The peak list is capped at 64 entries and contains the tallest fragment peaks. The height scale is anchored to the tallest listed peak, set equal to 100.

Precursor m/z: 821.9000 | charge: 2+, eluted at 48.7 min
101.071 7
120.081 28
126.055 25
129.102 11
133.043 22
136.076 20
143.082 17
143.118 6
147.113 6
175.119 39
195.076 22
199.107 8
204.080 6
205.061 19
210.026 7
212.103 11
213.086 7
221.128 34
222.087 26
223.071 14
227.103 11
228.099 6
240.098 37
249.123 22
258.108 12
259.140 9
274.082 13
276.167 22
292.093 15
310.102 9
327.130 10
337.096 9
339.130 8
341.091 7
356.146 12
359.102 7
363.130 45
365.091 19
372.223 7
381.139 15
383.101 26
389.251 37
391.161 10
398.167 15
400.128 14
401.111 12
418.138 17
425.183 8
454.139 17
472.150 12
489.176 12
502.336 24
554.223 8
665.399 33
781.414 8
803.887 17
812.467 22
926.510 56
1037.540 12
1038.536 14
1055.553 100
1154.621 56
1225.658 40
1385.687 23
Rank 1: [Acetyl]-QSC[Carbamidomethyl]AVENFYILTR, 99%
Modifications: acetylation on the N-terminus and carbamidomethylation on C3; Chemical formula: C72H111N19O23S; Share of listed intensity explained: 60%; Species: Homo sapiens; Observed mass: 1641.785 Da; Order not shown by the fragments: Q1-S2
Fragment assignments:
101.071 7 imm Q
120.081 28 imm F
126.055 25 ?
129.102 11 ?
133.043 22 imm C(cam)
136.076 20 imm Y
143.082 17 a1
143.118 6 ?
147.113 6 ?
175.119 39 y1
195.076 22 ?
199.107 8 ?
204.080 6 ?
205.061 19 ?
210.026 7 ?
212.103 11 ?
213.086 7 ?
221.128 34 ?
222.087 26 ?
223.071 14 ?
227.103 11 ?
228.099 6 ?
240.098 37 b2-H2O
249.123 22 ?
258.108 12 b2
259.140 9 y2-NH3
274.082 13 ?
276.167 22 y2
292.093 15 ?
310.102 9 ?
327.130 10 ?
337.096 9 ?
339.130 8 ?
341.091 7 ?
356.146 12 ?
359.102 7 ?
363.130 45 ?
365.091 19 ?
372.223 7 y3-NH3
381.139 15 ?
383.101 26 ?
389.251 37 y3
391.161 10 int(ENF)
398.167 15 ?
400.128 14 b3-H2O
401.111 12 b3-NH3
418.138 17 b3
425.183 8 int(NFY)
454.139 17 ?
472.150 12 b4-NH3
489.176 12 b4
502.336 24 y4
554.223 8 int(ENFY)
665.399 33 y5
781.414 8 ?
803.887 17 ?
812.467 22 y6
926.510 56 y7
1037.540 12 y8-H2O
1038.536 14 y8-H2O M+1
1055.553 100 y8
1154.621 56 y9
1225.658 40 y10
1385.687 23 y11

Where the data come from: Organism(s): Homo sapiens. Sample details: material: ejaculated spermatozoa. Enzymatic digestion was performed using trypsin. Fragmented by HCD.